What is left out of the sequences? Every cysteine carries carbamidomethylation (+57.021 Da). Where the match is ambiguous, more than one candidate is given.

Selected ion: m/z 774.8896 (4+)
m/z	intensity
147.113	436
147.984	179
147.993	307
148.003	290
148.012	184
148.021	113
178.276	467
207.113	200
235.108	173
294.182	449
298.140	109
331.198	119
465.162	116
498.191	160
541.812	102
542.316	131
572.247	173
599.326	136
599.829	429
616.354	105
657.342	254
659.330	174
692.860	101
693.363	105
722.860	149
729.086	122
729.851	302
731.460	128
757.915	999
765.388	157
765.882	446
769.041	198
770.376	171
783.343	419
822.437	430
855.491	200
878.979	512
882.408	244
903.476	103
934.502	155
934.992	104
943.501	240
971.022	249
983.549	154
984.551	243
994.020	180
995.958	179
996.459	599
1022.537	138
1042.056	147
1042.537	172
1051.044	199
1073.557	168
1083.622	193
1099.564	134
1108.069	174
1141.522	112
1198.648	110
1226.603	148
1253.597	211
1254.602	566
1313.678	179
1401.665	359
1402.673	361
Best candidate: [Carbamyl]-LYHDPNVNGGTELEPVEGNPYRRIWK (prob. 25%)
Precursor neutral mass: 3095.529 Da
What each peak is:
147.113  y1
572.247  b4
757.915  y12++
783.343  b6
822.437  y13++
878.979  y14++
882.408  b7
934.502  y15-H2O++
934.992  y15-NH3++
943.501  y15++
994.020  y16++
996.459  b8
1022.537  y17++
1042.537  y18-NH3++
1051.044  y18++
1099.564  y19-NH3++
1108.069  y19++

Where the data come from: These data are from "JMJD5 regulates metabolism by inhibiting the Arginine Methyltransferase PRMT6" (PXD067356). Species in the dataset: Homo sapiens and Mus musculus. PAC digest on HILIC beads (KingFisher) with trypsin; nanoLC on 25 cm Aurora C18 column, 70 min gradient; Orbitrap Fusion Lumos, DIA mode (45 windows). Sample details: genotype: JMJD5 catalytically dead mutant. The sample was digested using trypsin. Setup: Orbitrap Fusion Lumos, HCD.